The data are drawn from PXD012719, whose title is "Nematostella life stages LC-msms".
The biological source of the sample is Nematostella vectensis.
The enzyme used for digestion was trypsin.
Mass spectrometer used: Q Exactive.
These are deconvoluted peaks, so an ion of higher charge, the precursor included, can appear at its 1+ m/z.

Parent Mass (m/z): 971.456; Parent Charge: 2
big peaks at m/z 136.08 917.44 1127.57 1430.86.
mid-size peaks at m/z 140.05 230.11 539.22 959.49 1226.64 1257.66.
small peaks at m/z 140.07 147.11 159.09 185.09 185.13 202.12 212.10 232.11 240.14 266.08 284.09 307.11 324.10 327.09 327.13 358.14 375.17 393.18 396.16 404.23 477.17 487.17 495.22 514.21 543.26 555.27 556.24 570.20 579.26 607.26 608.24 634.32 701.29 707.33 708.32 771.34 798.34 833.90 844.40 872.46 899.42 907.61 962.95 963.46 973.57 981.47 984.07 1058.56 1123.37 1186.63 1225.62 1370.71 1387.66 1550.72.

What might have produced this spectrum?
QTYYC[Carbamidomethyl]VPIPGETEWAK (99%)

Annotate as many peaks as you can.
y1+ +K (147.11) | y3+ +WA (404.23) | y5+ +TE (634.32) | y8+ +PGE (917.44) | y10+ +PI (1127.57) | y11+ +V (1226.64) | b2+ +QT (230.11) | b3+ +Y (393.18) | b4+ +Y (556.24) | y8-H2O+ (899.42) | b2-H2O+ (212.10) | b3-H2O+ (375.17) | b4-NH3+ (539.22) | a2+ (202.12) | precursor-NH3++ (962.95) | int. YC[Carbamidomethyl] (324.10) | int. YY (327.13) | int. YYC[Carbamidomethyl] (487.17) | int. PGETE (514.21) | imm Y (136.08) | imm W (159.09)

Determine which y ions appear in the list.
y1, y3, y5, y8, y10 and y11.

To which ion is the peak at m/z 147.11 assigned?
That peak, m/z 147.11, is y1+: the last residue (K), charge 1+.

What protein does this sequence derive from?
Mini-chromosome maintenance complex-binding protein (NEMVEDRAFT_v1g160748, A7RN02), residues 124 to 139.

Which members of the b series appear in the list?
b2, b3 and b4.